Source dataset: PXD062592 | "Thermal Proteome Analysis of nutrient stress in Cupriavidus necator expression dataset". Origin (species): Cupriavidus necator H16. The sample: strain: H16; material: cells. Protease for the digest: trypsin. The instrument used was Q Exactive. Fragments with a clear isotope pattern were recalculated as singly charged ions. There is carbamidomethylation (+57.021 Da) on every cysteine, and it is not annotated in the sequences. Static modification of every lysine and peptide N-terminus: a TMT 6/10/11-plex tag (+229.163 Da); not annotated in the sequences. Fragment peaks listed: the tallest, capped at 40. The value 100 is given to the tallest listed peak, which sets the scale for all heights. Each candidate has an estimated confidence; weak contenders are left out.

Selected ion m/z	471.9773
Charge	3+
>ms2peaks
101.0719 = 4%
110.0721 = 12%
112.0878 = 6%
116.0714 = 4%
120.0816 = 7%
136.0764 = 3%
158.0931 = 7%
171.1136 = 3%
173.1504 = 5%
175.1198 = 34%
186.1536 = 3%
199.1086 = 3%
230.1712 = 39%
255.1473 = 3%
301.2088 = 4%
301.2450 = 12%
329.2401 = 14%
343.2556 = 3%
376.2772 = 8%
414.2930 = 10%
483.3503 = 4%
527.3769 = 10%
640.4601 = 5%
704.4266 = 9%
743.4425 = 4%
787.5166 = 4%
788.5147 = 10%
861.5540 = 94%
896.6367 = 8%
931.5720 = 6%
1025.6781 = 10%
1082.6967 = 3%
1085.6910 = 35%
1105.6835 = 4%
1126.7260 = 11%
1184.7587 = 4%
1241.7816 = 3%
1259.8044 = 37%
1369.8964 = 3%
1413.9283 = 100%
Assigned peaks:
  112.0878 imm(R-NH3)
  158.0931 y1-NH3
  175.1198 y1
  230.1712 whole tag
  301.2450 a1
  329.2401 b1
  896.6367 b4
  1025.6781 b5
  1085.6910 y7
  1126.7260 b6
  1413.9283 precursor
Best hit: VPLKETIR
Probability correct: 0.99
Next best: -
Formula: C59[13C]8H118N14[15N]2O16
Monoisotopic mass: 1412.9121 Da
Explained intensity: 50%
Backbone bonds with an ion: 5 of 7
Measured neutral mass: 1412.910 Da